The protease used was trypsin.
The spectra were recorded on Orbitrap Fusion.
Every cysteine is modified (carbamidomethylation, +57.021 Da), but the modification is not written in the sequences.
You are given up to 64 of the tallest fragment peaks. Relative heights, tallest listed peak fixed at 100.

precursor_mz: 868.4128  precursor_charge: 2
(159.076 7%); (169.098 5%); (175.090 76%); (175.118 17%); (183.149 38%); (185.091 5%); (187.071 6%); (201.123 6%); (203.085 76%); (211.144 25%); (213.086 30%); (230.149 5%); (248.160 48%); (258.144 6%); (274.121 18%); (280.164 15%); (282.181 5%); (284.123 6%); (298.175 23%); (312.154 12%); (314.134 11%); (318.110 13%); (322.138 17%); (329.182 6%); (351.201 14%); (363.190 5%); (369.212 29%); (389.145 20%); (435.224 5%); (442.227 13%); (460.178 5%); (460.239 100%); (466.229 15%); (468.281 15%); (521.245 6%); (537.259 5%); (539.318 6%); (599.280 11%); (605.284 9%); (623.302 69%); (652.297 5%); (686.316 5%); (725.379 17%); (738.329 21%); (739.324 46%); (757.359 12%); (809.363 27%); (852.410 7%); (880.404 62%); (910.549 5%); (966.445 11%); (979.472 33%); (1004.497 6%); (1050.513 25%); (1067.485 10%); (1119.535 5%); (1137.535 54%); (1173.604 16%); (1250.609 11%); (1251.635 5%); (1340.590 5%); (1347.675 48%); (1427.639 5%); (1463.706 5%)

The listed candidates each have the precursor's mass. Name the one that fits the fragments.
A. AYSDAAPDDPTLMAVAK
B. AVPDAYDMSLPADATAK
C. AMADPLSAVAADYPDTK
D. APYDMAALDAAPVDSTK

Option C. The b and y ions that match come to 1 for A, 2 for B, 18 for C and 2 for D.

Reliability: 0.99
Fragment annotation:
159.076: internal-SA
175.090: a2+
183.149: internal-PL-CO
185.091: internal-DP-CO
187.071: internal-AD
201.123: internal-LS
203.085: b2+
211.144: internal-PL
213.086: internal-DP
230.149: y2-H2O+
248.160: y2+
258.144: internal-SAV
274.121: b3+
280.164: internal-PLS-H2O
284.123: internal-ADP
298.175: internal-PLS
314.134: internal-PDT
318.110: internal-MAD
329.182: internal-SAVA
363.190: y3+
369.212: internal-PLSA
389.145: b4+
442.227: y4-H2O+
460.239: y4+
468.281: internal-PLSAV
539.318: internal-PLSAVA
599.280: b6+
605.284: y5-H2O+
623.302: y5+
686.316: b7+
738.329: y6+
757.359: b8+
809.363: y7+
880.404: y8+
979.472: y9+
1050.513: y10+
1119.535: y11-H2O+
1137.535: y11+
1250.609: y12+
1347.675: y13+